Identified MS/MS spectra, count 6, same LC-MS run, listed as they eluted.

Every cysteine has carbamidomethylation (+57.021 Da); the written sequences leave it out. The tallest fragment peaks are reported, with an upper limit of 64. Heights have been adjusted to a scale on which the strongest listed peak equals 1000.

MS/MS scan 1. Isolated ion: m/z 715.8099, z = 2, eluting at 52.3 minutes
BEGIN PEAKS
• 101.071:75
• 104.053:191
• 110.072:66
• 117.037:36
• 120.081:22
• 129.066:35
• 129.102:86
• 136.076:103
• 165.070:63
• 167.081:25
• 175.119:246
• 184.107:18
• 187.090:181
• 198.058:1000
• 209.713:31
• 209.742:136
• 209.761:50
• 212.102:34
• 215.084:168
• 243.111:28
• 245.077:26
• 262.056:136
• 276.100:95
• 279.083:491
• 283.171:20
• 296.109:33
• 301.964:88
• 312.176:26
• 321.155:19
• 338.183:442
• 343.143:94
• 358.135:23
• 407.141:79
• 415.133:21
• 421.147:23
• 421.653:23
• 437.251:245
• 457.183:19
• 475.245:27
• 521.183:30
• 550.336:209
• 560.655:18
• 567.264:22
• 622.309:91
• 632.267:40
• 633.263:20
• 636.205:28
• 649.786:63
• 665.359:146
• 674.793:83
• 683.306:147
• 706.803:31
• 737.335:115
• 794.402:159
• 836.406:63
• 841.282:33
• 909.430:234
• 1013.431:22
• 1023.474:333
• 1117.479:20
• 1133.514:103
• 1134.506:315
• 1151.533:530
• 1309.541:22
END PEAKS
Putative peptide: MM(ox)QNDEDLVYR as its M+1 isotope, probability 98%
Peak labels: 101.071 = Q immonium, 104.053 = M immonium, 136.076 = Y immonium, 175.119 = y1, 215.084 = b2-CH4SO, 245.077 = internal DE, 276.100 = internal M(ox)Q, 279.083 = b2, 321.155 = y2-NH3, 338.183 = y2, 343.143 = b3-CH4SO, 358.135 = internal QND, 407.141 = b3, 437.251 = y3, 457.183 = b4-CH4SO, 521.183 = b4, 550.336 = y4, 567.264 = y9-H2O²⁺, 636.205 = b5, 649.786 = y10²⁺, 665.359 = y5, 683.306 = precursor-CH4SO²⁺, 794.402 = y6, 909.430 = y7, 1023.474 = y8, 1133.514 = y9-H2O, 1134.506 = y9-NH3, 1151.533 = y9

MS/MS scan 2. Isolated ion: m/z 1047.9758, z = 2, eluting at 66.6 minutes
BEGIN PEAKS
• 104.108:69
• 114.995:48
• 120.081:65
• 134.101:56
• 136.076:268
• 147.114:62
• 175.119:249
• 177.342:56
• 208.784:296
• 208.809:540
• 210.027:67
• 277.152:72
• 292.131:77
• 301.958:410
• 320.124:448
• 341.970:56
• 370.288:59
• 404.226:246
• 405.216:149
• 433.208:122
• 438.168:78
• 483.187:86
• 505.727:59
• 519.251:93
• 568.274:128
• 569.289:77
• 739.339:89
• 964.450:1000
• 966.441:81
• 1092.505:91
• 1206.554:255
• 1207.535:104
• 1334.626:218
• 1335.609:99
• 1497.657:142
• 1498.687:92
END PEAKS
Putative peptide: FGDLYYQNQPQGYDSAAR as its M+2 isotope, probability 99%
Peak labels: 120.081 = F immonium, 136.076 = Y immonium, 175.119 = y1, 277.152 = internal LY, 292.131 = a3, 320.124 = b3, 404.226 = y4, 405.216 = a4, 433.208 = b4, 519.251 = y5, 568.274 = internal LYYQ, 739.339 = y7, 964.450 = y9, 1092.505 = y10, 1206.554 = y11, 1334.626 = y12, 1497.657 = y13

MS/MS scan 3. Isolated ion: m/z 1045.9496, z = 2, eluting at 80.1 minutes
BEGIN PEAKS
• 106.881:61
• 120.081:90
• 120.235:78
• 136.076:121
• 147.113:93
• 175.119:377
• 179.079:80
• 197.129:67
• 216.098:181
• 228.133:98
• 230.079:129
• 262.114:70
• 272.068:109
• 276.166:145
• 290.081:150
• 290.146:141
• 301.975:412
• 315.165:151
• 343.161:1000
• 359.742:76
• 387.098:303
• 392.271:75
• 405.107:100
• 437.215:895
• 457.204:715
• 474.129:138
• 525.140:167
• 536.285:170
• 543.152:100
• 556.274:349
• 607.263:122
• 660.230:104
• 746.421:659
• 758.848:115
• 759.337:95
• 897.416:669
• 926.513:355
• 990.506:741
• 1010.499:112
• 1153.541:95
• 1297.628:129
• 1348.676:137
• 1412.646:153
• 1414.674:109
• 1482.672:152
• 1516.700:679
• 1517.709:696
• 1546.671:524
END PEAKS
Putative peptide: ECDSSVDGSYPM(ox)PLVFDR as its M+1 isotope, probability 98%
Peak labels: 120.081 = F immonium, 136.076 = Y immonium, 175.119 = y1, 272.068 = b2-H2O, 290.081 = b2, 290.146 = y2, 387.098 = b3-H2O, 405.107 = b3, 437.215 = y3, 474.129 = b4-H2O, 536.285 = y4, 660.230 = b6-H2O, 746.421 = y6, 926.513 = y8-CH4SO, 990.506 = y8, 1297.628 = y11, 1412.646 = y12

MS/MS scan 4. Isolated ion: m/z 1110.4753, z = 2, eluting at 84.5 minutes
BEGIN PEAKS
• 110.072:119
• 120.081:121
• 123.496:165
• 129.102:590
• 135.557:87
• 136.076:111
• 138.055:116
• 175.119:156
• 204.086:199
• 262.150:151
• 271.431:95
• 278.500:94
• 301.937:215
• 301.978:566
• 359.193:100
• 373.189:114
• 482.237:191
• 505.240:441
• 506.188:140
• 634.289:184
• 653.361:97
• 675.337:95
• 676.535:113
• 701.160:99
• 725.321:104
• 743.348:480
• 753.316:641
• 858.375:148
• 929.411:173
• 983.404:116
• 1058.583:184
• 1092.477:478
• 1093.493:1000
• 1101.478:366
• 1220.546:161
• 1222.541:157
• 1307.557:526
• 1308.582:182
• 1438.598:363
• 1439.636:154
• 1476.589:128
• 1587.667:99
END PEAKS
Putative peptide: KFNDEFMSQYADNFGYSR as its M+1 isotope, probability 99%
Peak labels: 120.081 = F immonium, 136.076 = Y immonium, 175.119 = y1, 262.150 = y2, 373.189 = b3-NH3, 482.237 = y4, 505.240 = b4, 506.188 = internal FNDE, 634.289 = b5, 743.348 = y6, 858.375 = y7, 929.411 = y8, 1092.477 = y9, 1220.546 = y10, 1307.557 = y11, 1438.598 = y12

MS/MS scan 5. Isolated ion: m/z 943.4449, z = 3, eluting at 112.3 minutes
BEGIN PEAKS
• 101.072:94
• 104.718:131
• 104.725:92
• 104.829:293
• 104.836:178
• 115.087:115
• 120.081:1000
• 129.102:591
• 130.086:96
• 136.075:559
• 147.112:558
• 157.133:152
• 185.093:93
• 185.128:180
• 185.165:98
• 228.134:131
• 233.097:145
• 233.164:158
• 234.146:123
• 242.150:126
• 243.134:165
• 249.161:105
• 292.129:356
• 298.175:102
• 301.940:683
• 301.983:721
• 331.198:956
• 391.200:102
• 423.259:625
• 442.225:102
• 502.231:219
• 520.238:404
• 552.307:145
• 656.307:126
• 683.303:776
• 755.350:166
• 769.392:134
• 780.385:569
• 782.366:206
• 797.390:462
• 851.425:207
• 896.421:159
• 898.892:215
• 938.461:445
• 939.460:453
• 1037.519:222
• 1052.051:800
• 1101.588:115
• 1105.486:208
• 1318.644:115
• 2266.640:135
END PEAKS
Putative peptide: KQNCFDDFISGAEYLVSAGYTQPSK as its M+3 isotope, probability 85%
Peak labels: 101.072 = Q immonium, 120.081 = b2-H2O²⁺, 129.102 = y1-H2O, 130.086 = y1-NH3, 136.075 = Y immonium, 147.112 = y1, 234.146 = y2, 292.129 = internal AGY, 331.198 = y3, 442.225 = y4-NH3, 683.303 = b12-H2O²⁺, 780.385 = y7, 851.425 = y8, 938.461 = y9, 939.460 = y9 13C, 1037.519 = y10

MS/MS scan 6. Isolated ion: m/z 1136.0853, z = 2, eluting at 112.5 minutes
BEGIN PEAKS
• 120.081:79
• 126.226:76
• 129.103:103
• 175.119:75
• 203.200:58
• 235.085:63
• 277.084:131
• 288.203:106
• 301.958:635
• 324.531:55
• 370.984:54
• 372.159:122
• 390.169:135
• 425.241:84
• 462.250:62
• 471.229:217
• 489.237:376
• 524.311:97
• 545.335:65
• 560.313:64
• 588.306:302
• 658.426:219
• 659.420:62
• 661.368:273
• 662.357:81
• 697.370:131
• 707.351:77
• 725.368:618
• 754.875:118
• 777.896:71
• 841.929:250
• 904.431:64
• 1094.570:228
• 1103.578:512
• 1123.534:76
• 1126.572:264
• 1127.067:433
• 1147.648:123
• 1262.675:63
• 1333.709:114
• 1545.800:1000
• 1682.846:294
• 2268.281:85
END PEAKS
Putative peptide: EM(ox)IVVHPDADFLNDITGVLR as its M+1 isotope, probability 99%
Peak labels: 120.081 = F immonium, 175.119 = y1, 277.084 = b2, 288.203 = y2, 372.159 = b3-H2O, 390.169 = b3, 425.241 = b4-CH4SO, 471.229 = b4-H2O, 489.237 = b4, 524.311 = b5-CH4SO, 545.335 = y5, 560.313 = a5, 588.306 = b5, 658.426 = y6, 661.368 = b6-CH4SO, 697.370 = a6, 707.351 = b6-H2O, 725.368 = b6, 841.929 = y15²⁺, 1103.578 = precursor-CH4SO²⁺, 1126.572 = precursor-H2O²⁺, 1127.067 = precursor-NH3²⁺, 1147.648 = y10, 1262.675 = y11, 1333.709 = y12, 1545.800 = y14, 1682.846 = y15

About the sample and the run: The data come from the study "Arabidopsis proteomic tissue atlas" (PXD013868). Species: Arabidopsis thaliana. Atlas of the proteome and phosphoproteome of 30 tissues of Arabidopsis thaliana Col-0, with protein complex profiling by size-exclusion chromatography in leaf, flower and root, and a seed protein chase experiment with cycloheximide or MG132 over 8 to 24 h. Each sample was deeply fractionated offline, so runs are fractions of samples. Sample conditions: strain: Columbia-0; genotype: wild type. The protein sample was treated with trypsin for digestion. The instrument was Q Exactive HF, and the fragmentation method was HCD.